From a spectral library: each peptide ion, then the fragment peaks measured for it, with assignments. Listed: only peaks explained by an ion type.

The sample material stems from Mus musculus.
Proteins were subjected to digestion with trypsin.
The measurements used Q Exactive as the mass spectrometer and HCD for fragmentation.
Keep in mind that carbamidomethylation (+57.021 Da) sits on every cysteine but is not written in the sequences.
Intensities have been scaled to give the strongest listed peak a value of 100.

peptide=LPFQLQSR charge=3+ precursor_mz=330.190
-----
peak_mz=778.417, abundance=7, assignment=y6
peak_mz=631.353, abundance=8, assignment=y5
peak_mz=614.320, abundance=6, assignment=y5-NH3
peak_mz=503.294, abundance=11, assignment=y4
peak_mz=486.271, abundance=23, assignment=b4
peak_mz=469.246, abundance=9, assignment=b4-NH3
peak_mz=458.276, abundance=7, assignment=a4
peak_mz=390.209, abundance=42, assignment=y3
peak_mz=373.184, abundance=100, assignment=y3-NH3
peak_mz=372.197, abundance=8, assignment=y3-H2O
peak_mz=358.212, abundance=16, assignment=b3
peak_mz=340.203, abundance=19, assignment=b3-H2O
peak_mz=276.134, abundance=8, assignment=internal FQ
peak_mz=262.152, abundance=77, assignment=y2
peak_mz=245.127, abundance=33, assignment=y2-NH3
peak_mz=244.141, abundance=3, assignment=y2-H2O
peak_mz=242.149, abundance=4, assignment=internal QL
peak_mz=216.098, abundance=3, assignment=internal QS
peak_mz=214.154, abundance=3, assignment=internal QL-CO
peak_mz=212.145, abundance=3, assignment=b2 M+1
peak_mz=211.144, abundance=33, assignment=b2
peak_mz=198.087, abundance=8, assignment=internal QS-H2O
peak_mz=183.149, abundance=23, assignment=a2
peak_mz=175.119, abundance=86, assignment=y1
peak_mz=158.092, abundance=42, assignment=y1-NH3
peak_mz=120.081, abundance=53, assignment=immonium F
-----
Certainty: 99%

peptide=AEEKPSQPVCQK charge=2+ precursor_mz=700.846
-----
peak_mz=1126.508, abundance=4, assignment=b10
peak_mz=1071.542, abundance=5, assignment=y9
peak_mz=966.471, abundance=4, assignment=b9
peak_mz=943.468, abundance=71, assignment=y8
peak_mz=926.445, abundance=7, assignment=y8-NH3
peak_mz=925.442, abundance=5, assignment=y8-H2O
peak_mz=846.409, abundance=8, assignment=y7
peak_mz=770.371, abundance=10, assignment=b7
peak_mz=742.358, abundance=8, assignment=y6-NH3
peak_mz=631.324, abundance=59, assignment=y5
peak_mz=614.289, abundance=5, assignment=y5-NH3
peak_mz=536.279, abundance=5, assignment=y9^2
peak_mz=485.216, abundance=7, assignment=internal QPVC
peak_mz=472.229, abundance=4, assignment=y8^2
peak_mz=435.202, abundance=28, assignment=y3
peak_mz=418.172, abundance=5, assignment=y3-NH3
peak_mz=330.129, abundance=7, assignment=b3
peak_mz=313.151, abundance=8, assignment=b6-NH3^2
peak_mz=289.096, abundance=8, assignment=internal CQ
peak_mz=275.169, abundance=5, assignment=y2
peak_mz=258.145, abundance=16, assignment=y2-NH3
peak_mz=257.158, abundance=5, assignment=y2-H2O
peak_mz=201.087, abundance=31, assignment=b2
peak_mz=185.091, abundance=5, assignment=internal PS
peak_mz=173.092, abundance=20, assignment=a2
peak_mz=157.096, abundance=4, assignment=internal PS-CO
peak_mz=147.113, abundance=7, assignment=y1
peak_mz=133.043, abundance=4, assignment=immonium C(cam)
peak_mz=130.086, abundance=4, assignment=y1-NH3
peak_mz=129.102, abundance=100, assignment=y1-H2O
-----
Certainty: 99%

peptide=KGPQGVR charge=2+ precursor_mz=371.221
-----
peak_mz=613.342, abundance=100, assignment=y6
peak_mz=596.317, abundance=11, assignment=y6-NH3
peak_mz=556.320, abundance=35, assignment=y5
peak_mz=459.267, abundance=15, assignment=y4
peak_mz=442.242, abundance=6, assignment=y4-NH3
peak_mz=411.233, abundance=3, assignment=b4
peak_mz=362.708, abundance=7, assignment=parent-NH3^2
peak_mz=331.209, abundance=12, assignment=y3
peak_mz=284.167, abundance=4, assignment=b6^2
peak_mz=283.142, abundance=4, assignment=internal GPQ
peak_mz=278.664, abundance=16, assignment=y5^2
peak_mz=270.150, abundance=4, assignment=y5-NH3^2
peak_mz=226.120, abundance=7, assignment=b5-NH3^2
peak_mz=186.124, abundance=4, assignment=b2
peak_mz=175.119, abundance=33, assignment=y1
peak_mz=169.097, abundance=6, assignment=b2-NH3
peak_mz=168.114, abundance=3, assignment=b2-H2O
peak_mz=158.092, abundance=9, assignment=y1-NH3
peak_mz=155.081, abundance=4, assignment=internal GP
peak_mz=127.087, abundance=7, assignment=internal GP-CO
-----
Certainty: 99%

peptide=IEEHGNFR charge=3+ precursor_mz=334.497
-----
peak_mz=630.311, abundance=21, assignment=y5
peak_mz=613.280, abundance=2, assignment=y5-NH3
peak_mz=493.252, abundance=100, assignment=y4
peak_mz=476.226, abundance=8, assignment=y4-NH3
peak_mz=456.198, abundance=1, assignment=internal HGNF
peak_mz=436.228, abundance=6, assignment=y3
peak_mz=435.694, abundance=8, assignment=y7-H2O^2
peak_mz=419.203, abundance=6, assignment=y3-NH3
peak_mz=396.149, abundance=2, assignment=internal EEH
peak_mz=378.140, abundance=11, assignment=internal EEH-H2O
peak_mz=371.175, abundance=6, assignment=y6-H2O^2
peak_mz=322.188, abundance=9, assignment=y2
peak_mz=319.141, abundance=2, assignment=internal GNF
peak_mz=315.659, abundance=46, assignment=y5^2
peak_mz=309.132, abundance=2, assignment=internal HGN
peak_mz=307.148, abundance=1, assignment=y5-NH3^2
peak_mz=305.160, abundance=9, assignment=y2-NH3
peak_mz=267.109, abundance=13, assignment=internal EH
peak_mz=249.098, abundance=12, assignment=internal EH-H2O
peak_mz=239.113, abundance=1, assignment=internal EH-CO
peak_mz=215.140, abundance=2, assignment=a2
peak_mz=195.087, abundance=6, assignment=internal HG
peak_mz=175.119, abundance=34, assignment=y1
peak_mz=172.072, abundance=3, assignment=internal GN
peak_mz=167.094, abundance=1, assignment=internal HG-CO
peak_mz=158.092, abundance=14, assignment=y1-NH3
peak_mz=120.081, abundance=16, assignment=immonium F
-----
Certainty: 99%

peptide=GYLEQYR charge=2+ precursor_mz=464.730
-----
peak_mz=708.367, abundance=61, assignment=y5
peak_mz=691.340, abundance=4, assignment=y5-NH3
peak_mz=595.283, abundance=55, assignment=y4
peak_mz=577.274, abundance=9, assignment=y4-H2O
peak_mz=534.255, abundance=1, assignment=internal YLEQ
peak_mz=449.216, abundance=7, assignment=y3-NH3
peak_mz=448.228, abundance=3, assignment=y3-H2O
peak_mz=371.192, abundance=5, assignment=internal LEQ
peak_mz=338.181, abundance=9, assignment=y2
peak_mz=321.155, abundance=13, assignment=y2-NH3
peak_mz=258.108, abundance=4, assignment=internal EQ
peak_mz=243.134, abundance=6, assignment=internal LE
peak_mz=240.098, abundance=4, assignment=internal EQ-H2O
peak_mz=221.092, abundance=16, assignment=b2
peak_mz=215.139, abundance=8, assignment=internal LE-CO
peak_mz=193.097, abundance=90, assignment=a2
peak_mz=175.119, abundance=22, assignment=y1
peak_mz=158.092, abundance=11, assignment=y1-NH3
peak_mz=136.076, abundance=100, assignment=immonium Y
-----
Certainty: 90%

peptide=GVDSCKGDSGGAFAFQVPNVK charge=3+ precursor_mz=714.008
-----
peak_mz=1091.442, abundance=16, assignment=b12
peak_mz=1020.399, abundance=6, assignment=b11
peak_mz=902.512, abundance=11, assignment=y8
peak_mz=831.477, abundance=17, assignment=y7
peak_mz=684.408, abundance=9, assignment=y6
peak_mz=667.381, abundance=7, assignment=y6-NH3
peak_mz=556.346, abundance=16, assignment=y5
peak_mz=457.277, abundance=75, assignment=y4
peak_mz=440.249, abundance=5, assignment=y4-NH3
peak_mz=360.226, abundance=5, assignment=y3
peak_mz=347.171, abundance=7, assignment=internal AFQ
peak_mz=311.171, abundance=19, assignment=internal VPN
peak_mz=276.134, abundance=12, assignment=internal FQ
peak_mz=273.120, abundance=5, assignment=internal SGGA
peak_mz=246.181, abundance=8, assignment=y2
peak_mz=219.113, abundance=9, assignment=internal AF
peak_mz=212.103, abundance=22, assignment=internal PN
peak_mz=197.128, abundance=4, assignment=internal VP
peak_mz=191.118, abundance=12, assignment=internal AF-CO
peak_mz=157.097, abundance=6, assignment=b2
peak_mz=147.113, abundance=12, assignment=y1
peak_mz=133.043, abundance=5, assignment=immonium C(cam)
peak_mz=130.087, abundance=6, assignment=y1-NH3
peak_mz=129.102, abundance=30, assignment=a2
peak_mz=120.081, abundance=100, assignment=immonium F
-----
Certainty: 99%